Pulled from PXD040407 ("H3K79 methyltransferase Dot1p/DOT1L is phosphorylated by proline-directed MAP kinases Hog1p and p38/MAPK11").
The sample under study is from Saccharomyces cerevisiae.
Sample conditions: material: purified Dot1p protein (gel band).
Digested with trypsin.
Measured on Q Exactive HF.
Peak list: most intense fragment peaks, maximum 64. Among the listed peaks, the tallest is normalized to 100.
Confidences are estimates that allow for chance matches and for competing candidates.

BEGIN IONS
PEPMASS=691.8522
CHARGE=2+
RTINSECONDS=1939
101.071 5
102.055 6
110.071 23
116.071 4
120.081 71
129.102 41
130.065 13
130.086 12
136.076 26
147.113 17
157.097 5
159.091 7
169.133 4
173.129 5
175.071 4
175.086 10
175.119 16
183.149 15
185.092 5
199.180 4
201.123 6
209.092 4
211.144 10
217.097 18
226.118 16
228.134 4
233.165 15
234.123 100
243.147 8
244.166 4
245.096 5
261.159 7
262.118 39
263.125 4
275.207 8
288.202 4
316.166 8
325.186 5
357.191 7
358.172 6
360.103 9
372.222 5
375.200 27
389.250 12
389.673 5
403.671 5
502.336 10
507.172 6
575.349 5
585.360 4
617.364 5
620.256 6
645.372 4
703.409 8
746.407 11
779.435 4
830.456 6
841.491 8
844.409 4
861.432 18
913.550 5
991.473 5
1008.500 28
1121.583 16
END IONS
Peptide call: NFLFDEDLNKK (confidence 99%)
Chemical formula: C63H95N15O20; Error: +1.5 ppm; Intensity explained: 63%; Cleavages seen: 9 of 10; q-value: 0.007; Protein match: Histone-lysine N-methyltransferase, H3 lysine-79 specific (DOT1, Q04089); Location: 480-490; Species: Saccharomyces cerevisiae; Precursor neutral mass: 1381.690 Da; Specificity: one end was not made by the enzyme; Order taken from the database: N1-F2
Fragment assignments:
  147.113 y1
  275.207 y2
  389.250 y3
  502.336 y4
  617.364 y5
  746.407 y6
  861.432 y7
  1008.500 y8
  1121.583 y9
  262.118 b2
  375.200 b3
  129.102 y1-H2O
  130.086 y1-NH3
  372.222 y3-NH3
  844.409 y7-NH3
  991.473 y8-NH3
  357.191 b3-H2O
  358.172 b3-NH3
  234.123 a2
  228.134 LN internal
  233.165 FL-CO internal
  243.147 NK internal
  261.159 FL internal
  360.103 DED internal
  507.172 FDED internal
  102.055 E immonium
  120.081 F immonium